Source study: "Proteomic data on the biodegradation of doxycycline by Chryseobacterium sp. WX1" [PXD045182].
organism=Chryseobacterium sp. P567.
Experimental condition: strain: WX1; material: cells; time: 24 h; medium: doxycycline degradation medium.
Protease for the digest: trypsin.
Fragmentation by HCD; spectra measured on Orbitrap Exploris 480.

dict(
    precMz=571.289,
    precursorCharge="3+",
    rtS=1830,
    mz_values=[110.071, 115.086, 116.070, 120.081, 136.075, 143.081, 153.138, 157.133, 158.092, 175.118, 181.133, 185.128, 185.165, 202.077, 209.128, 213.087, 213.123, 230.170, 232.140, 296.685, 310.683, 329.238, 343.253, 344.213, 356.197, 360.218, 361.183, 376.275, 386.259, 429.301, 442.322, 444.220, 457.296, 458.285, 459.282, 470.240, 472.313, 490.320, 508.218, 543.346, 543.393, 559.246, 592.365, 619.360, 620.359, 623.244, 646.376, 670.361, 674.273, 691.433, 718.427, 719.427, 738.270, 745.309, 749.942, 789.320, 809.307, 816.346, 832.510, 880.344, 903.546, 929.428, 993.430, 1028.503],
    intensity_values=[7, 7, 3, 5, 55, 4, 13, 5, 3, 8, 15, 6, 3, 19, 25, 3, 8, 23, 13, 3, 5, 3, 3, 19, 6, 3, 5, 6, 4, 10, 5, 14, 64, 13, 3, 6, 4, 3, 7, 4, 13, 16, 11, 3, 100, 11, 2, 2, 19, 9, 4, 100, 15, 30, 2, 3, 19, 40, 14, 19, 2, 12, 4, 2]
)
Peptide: [TMT6plex]-NLYVIAADDM[Oxidation]EGR
P(correct): 99%
Modifications: a TMT 6/10/11-plex tag on the N-terminus and oxidation on M10
Chemical formula: C70[13C]4H119N18[15N]O25S
Calculated monoisotopic mass: 1710.8450 Da
Cleavages seen: 12 of 12
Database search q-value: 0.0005
Residues whose order the peaks leave open: none
Marked peaks:
ion	m/z
internal AA-CO	115.086
immonium Y	136.075
internal AA	143.081
internal IA-CO	157.133
y1-NH3	158.092
y1	175.118
internal IA	185.128
cleaved tag	230.170
y2	232.140
b1	344.213
y3	361.183
a2	429.301
y4-CH4SO	444.220
b2	457.296
y4	508.218
y5-CH4SO	559.246
a3	592.365
b3	620.359
y5	623.244
y6-CH4SO	674.273
a4	691.433
b4	719.427
y6	738.270
y7-CH4SO	745.309
y7	809.307
y8-CH4SO	816.346
b5	832.510
y8	880.344
b6	903.546
y9-CH4SO	929.428
y9	993.430
y10-CH4SO	1028.503